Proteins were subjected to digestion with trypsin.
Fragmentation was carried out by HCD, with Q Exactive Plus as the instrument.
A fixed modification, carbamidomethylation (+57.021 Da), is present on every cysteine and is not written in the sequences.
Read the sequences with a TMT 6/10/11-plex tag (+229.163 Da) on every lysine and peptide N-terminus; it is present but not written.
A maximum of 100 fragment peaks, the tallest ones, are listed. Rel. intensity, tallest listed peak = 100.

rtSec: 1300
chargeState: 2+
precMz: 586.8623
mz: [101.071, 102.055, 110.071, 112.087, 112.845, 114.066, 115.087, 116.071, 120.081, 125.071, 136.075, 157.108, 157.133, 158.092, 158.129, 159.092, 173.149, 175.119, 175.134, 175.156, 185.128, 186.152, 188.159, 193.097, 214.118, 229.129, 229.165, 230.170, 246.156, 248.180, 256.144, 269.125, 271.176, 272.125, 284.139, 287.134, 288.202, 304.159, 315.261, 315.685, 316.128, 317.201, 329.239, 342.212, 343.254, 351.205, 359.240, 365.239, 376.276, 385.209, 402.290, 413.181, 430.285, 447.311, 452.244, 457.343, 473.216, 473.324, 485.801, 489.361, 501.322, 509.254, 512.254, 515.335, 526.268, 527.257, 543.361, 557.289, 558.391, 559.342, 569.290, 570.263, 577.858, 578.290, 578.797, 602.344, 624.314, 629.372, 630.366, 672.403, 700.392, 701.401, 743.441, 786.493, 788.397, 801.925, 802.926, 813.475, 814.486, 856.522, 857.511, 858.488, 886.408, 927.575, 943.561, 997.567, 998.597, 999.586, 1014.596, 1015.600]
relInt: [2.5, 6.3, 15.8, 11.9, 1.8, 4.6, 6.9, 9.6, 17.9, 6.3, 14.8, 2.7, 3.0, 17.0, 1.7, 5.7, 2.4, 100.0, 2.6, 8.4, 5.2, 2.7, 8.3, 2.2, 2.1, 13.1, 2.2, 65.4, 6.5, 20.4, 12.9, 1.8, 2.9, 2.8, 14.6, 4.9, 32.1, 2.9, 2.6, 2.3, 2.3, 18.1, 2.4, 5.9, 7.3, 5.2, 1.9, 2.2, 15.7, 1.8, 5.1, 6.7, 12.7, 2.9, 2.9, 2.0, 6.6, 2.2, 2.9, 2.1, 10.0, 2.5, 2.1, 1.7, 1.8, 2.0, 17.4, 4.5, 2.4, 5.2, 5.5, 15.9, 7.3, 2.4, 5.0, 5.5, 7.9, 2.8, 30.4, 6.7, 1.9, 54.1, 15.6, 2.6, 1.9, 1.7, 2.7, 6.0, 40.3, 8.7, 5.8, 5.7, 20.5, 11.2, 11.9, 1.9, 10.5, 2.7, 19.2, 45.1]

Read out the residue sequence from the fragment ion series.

From precursor m/z 586.8623 and charge 2+, the neutral mass comes to 1171.710 Da.

y series (read from the C-terminus; start 19.018, water plus a proton):
y1 175.119: +156.101 = R
y2 246.156: +71.037 = A
y3 359.240: +113.084 = L/I
y5 543.361: +184.121 = perhaps A + L/I (order unknown)
y6 672.403: +129.042 = E
y7 743.441: +71.038 = A
y8 856.522: +113.081 = L/I
The gap from the last y ion to the whole peptide (MH+) is 316.20, which corresponds to S with the terminal +229.16

In the b series, reading runs from the N-terminus and begins at a proton (1.007):
b1 317.201: +316.194 = S with the terminal +229.16
b2 430.285: +113.084 = L/I
b3 501.322: +71.037 = A
b4 630.366: +129.044 = E
b5 701.401: +71.035 = A
b6 814.486: +113.085 = L/I
b7 927.575: +113.089 = L/I
b8 998.597: +71.022 = A
Last b -> MH+ - H2O (whole peptide): 156.11 = R

The sequence assigned to this spectrum is SIAEAIIAR, and its computed mass is 1171.713 Da. The ladders do not distinguish L from I.

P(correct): 99%
Marked peaks:
102.055 → E immonium
112.087 → R-NH3 immonium
157.108 → y1-H2O+
157.133 → IA-CO internal
158.092 → y1-NH3+
175.119 → y1+
185.128 → IA internal
229.129 → y2-NH3+
230.170 → cleaved tag
246.156 → y2+
272.125 → AEA internal
317.201 → b1+
342.212 → y3-NH3+
359.240 → y3+
385.209 → IAEA internal
402.290 → a2+
430.285 → b2+
473.324 → a3+
501.322 → b3+
543.361 → y5+
577.858 → precursor-H2O++
630.366 → b4+
672.403 → y6+
701.401 → b5+
743.441 → y7+
786.493 → a6+
814.486 → b6+
856.522 → y8+
927.575 → b7+
998.597 → b8+